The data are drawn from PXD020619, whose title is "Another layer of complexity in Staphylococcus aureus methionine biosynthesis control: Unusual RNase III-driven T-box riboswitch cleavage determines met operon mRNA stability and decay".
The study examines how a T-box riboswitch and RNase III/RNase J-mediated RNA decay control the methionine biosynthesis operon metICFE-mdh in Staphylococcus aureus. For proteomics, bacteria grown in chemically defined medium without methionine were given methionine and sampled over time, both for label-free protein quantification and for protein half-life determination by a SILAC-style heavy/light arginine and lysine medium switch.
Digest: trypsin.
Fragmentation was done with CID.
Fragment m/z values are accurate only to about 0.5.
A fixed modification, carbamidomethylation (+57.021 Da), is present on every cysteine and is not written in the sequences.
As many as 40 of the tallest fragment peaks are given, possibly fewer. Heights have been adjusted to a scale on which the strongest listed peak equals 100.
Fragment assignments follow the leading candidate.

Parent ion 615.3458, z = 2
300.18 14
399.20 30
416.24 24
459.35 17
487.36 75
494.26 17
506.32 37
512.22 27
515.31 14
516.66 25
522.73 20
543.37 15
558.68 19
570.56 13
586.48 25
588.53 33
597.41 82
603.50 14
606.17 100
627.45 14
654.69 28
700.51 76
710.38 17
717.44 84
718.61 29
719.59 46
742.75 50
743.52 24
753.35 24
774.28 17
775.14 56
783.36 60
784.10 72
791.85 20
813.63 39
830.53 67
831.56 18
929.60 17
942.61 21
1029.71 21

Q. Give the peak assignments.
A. {"b4-H2O": 399.20, "y3": 416.24, "y4": 487.36, "y9^2": 515.31, "y5": 586.48, "prec-H2O^2": 606.17, "b6-NH3": 627.45, "y6": 700.51, "b7": 743.52, "y7": 813.63, "y8 or b9": 942.61, "y9": 1029.71}

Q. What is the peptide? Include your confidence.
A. LSSELNVAQLR
Match probability: 0.99

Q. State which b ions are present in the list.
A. b7.

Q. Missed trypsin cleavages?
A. Count: 0.

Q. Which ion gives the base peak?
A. For m/z 606.17, the assignment is prec-H2O^2: the whole peptide after loss of water.

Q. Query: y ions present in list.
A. y3, y4, y5, y6, y7 and y9.